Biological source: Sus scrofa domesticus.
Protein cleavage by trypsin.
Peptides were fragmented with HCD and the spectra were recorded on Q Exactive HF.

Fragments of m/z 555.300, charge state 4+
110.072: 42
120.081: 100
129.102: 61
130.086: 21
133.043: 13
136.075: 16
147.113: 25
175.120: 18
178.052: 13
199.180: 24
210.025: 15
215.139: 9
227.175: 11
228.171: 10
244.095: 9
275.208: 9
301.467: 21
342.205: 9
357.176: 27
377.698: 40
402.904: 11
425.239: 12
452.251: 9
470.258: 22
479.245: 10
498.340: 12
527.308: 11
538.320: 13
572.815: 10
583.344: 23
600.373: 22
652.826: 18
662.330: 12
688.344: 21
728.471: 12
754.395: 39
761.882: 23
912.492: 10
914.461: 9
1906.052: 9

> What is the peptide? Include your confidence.
  ILGADLIFAC[+57.0215]GETEKPEVKK (confidence 99%)

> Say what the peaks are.
147.113 -> y(1) +K, 275.208 -> y(2) +K, 600.373 -> y(5) +PEV, 728.471 -> y(6) +K, 572.815 -> y(10)++, 652.826 -> y(11)++ +C[+57.0215], 688.344 -> y(12)++ +A, 761.882 -> y(13)++ +F, 227.175 -> b(2) +IL, 470.258 -> b(5) +GAD, 583.344 -> b(6) +L, 129.102 -> y(1)-H2O, 130.086 -> y(1)-NH3, 452.251 -> b(5)-H2O, 914.461 -> b(17)-NH3++, 199.180 -> a(2), 228.171 -> int VK, 357.176 -> int LGAD, 120.081 -> F immonium, 133.043 -> C(cam) immonium

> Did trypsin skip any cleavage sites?
missed=1; after K19.